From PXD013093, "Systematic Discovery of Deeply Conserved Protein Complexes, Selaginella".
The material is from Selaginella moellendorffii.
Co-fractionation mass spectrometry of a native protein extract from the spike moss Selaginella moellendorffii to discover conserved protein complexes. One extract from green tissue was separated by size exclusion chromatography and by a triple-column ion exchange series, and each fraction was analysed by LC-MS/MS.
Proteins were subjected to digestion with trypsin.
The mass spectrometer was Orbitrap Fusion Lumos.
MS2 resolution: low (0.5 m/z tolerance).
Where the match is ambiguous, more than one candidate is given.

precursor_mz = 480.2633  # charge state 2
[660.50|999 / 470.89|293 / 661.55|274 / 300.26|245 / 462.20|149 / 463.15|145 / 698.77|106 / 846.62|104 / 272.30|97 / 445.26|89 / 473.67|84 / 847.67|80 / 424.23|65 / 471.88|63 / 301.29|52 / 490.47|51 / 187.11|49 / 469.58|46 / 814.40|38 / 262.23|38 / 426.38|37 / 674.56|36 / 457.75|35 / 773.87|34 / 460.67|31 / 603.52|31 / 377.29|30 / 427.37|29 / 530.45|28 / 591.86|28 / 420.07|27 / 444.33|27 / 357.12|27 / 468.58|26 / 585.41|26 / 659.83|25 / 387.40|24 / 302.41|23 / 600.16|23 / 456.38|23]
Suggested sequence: IWGILDDK
Estimated confidence: 99%
Next best: none
Modified residues: none; Chemical formula: C45H70N10O13; Theoretical neutral mass: 958.5124 Da; Precursor mass error: -0.3 ppm; Intensity explained: 52%; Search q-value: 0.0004
Peak identities:
  262.23 y2
  272.30 a2
  300.26 b2
  377.29 y3
  490.47 y4
  585.41 y5-H2O
  603.52 y5
  660.50 y6
  661.55 y6 isotope
  846.62 y7